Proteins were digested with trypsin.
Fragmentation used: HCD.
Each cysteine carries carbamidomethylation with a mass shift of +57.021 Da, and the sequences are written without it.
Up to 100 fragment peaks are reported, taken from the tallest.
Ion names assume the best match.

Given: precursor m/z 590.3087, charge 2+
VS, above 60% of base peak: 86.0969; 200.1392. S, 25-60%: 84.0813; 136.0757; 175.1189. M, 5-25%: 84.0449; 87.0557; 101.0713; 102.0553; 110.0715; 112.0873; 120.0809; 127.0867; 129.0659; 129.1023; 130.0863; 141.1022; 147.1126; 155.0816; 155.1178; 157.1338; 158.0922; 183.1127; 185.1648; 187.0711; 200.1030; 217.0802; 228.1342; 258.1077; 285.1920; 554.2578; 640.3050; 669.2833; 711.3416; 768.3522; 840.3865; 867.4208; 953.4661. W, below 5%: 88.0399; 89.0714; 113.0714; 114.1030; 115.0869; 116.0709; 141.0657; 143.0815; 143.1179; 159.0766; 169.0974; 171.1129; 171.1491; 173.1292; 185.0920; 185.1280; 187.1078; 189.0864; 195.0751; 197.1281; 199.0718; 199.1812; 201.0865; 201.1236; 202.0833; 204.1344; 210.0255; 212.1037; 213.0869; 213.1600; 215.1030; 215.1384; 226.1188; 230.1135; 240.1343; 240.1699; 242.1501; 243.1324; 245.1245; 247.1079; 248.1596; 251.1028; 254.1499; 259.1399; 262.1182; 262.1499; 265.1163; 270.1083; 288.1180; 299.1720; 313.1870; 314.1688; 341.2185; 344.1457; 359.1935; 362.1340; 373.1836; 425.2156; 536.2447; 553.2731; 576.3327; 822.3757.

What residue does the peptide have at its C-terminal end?
The residue is arginine (R).

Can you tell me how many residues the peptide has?
A total of 11 residues.

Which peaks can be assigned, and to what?
175.1189 -> y1+; 262.1499 -> y2+; 425.2156 -> y3+; 554.2578 -> y4+; 669.2833 -> y5+; 768.3522 -> y6+; 867.4208 -> y7+; 129.0659 -> b2+; 200.1030 -> b3+; 313.1870 -> b4+; 158.0922 -> y1-NH3+; 245.1245 -> y2-NH3+; 536.2447 -> y4-H2O+; 101.0713 -> a2+; 285.1920 -> a4+; 242.1501 -> internal-GAI; 314.1688 -> internal-VVD; 344.1457 -> internal-VDE; 84.0449 -> E-H2O immonium; 86.0969 -> L/I immonium; 88.0399 -> D immonium; 102.0553 -> E immonium; 112.0873 -> R-NH3 immonium; 136.0757 -> Y immonium

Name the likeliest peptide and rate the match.
* AGAIVVDEYSR (0.90)
Another precursor seems to contribute: NILEASYNTR, 2+, precursor 590.80. Ions: 228.1342 -> b2+; 341.2185 -> b3+; 553.2731 -> y4+; 640.3050 -> y5+; 711.3416 -> y6+; 840.3865 -> y7+; 953.4661 -> y8+